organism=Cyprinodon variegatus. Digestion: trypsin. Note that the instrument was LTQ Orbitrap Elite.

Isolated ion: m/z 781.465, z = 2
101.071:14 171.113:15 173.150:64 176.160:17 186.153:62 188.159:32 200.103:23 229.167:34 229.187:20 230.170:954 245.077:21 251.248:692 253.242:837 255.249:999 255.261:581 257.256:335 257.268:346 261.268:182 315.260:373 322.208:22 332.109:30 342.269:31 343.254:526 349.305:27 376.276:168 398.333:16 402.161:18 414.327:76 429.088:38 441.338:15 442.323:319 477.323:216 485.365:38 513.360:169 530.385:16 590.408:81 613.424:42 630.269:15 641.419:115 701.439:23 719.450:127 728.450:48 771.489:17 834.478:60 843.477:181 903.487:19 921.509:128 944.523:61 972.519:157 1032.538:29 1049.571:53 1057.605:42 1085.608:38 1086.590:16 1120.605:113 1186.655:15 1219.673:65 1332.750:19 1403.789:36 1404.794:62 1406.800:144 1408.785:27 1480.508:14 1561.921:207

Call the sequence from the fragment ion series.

From precursor m/z 781.465 and charge 2+, the neutral mass comes to 1560.915 Da.

Take water plus a proton (19.018) as the start and read the y series from the C-terminus:
y1 376.276: +357.258 = K(+229.16)
y2 477.323: +101.047 = T
y3 590.408: +113.085 = L/I
y4 719.450: +129.042 = E
y5 834.478: +115.028 = D
y6 921.509: +87.031 = S
y7 1049.571: +128.062 = Q
y8 1120.605: +71.034 = A
y9 1219.673: +99.068 = V
From the last y ion up to MH+: 342.25 = L/I with the terminal +229.16

b ions: N-terminus first, starting mass one proton (1.007):
b1 343.254: +342.247 = L/I with the terminal +229.16
b2 442.323: +99.069 = V
b3 513.360: +71.037 = A
b4 641.419: +128.059 = Q
b5 728.450: +87.031 = S
b6 843.477: +115.027 = D
b7 972.519: +129.042 = E
b8 1085.608: +113.089 = L/I
b9 1186.655: +101.047 = T
Whole peptide (MH+, less water) minus the last b ion: 357.26 = K(+229.16)

We match the spectrum to [TMT6plex]-IVAQSDEITK[TMT6plex], calculated mass 1560.913 Da. Note that the steps do not separate L from I.

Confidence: confident
Ions assigned:
immonium Q: 101.071
whole tag: 230.170
a1: 315.260
int SDE: 332.109
b1: 343.254
y1: 376.276
int AQSD: 402.161
a2: 414.327
b2: 442.323
y2: 477.323
a3: 485.365
b3: 513.360
y3: 590.408
a4: 613.424
b4: 641.419
y4-H2O: 701.439
y4: 719.450
b5: 728.450
y5: 834.478
b6: 843.477
y6: 921.509
a7: 944.523
b7: 972.519
y7-NH3: 1032.538
y7: 1049.571
a8: 1057.605
b8: 1085.608
y8: 1120.605
b9: 1186.655
y9: 1219.673
prec: 1561.921